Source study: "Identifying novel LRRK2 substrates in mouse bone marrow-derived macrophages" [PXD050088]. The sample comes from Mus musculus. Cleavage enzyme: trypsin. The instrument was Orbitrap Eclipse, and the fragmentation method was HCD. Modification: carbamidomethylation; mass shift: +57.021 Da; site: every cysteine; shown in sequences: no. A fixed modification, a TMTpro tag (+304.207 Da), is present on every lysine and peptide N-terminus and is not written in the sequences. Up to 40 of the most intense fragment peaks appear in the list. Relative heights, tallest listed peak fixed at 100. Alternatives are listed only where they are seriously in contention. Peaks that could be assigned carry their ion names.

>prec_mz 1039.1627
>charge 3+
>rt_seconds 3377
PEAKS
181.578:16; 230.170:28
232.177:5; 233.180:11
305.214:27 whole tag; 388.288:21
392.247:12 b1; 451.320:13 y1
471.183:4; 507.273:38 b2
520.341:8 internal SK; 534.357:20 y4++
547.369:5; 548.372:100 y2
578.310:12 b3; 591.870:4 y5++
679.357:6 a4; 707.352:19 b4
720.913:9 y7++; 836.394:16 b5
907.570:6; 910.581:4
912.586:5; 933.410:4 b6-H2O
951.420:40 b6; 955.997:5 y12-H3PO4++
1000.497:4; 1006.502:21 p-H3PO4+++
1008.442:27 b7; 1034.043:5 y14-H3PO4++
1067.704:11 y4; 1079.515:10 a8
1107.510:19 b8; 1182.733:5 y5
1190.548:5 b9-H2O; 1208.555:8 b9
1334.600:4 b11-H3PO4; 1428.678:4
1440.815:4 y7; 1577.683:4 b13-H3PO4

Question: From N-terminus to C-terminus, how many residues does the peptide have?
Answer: It has 20 residues.

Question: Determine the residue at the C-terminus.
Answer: K, lysine.

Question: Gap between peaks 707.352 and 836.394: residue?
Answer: The interval measures 129.042 and matches glutamate (E), residue mass 129.043.

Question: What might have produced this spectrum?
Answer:
1) SDAEEDGVTGS(+79.97)QDEEDSKPK (prob. 0.95)
2) SDAEEDGVT(+79.97)GSQDEEDSKPK (prob. 0.05)
Too few site-determining ions to place the modification firmly.

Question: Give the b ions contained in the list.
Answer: b1, b2, b3, b4, b5, b6, b7, b8 and b9.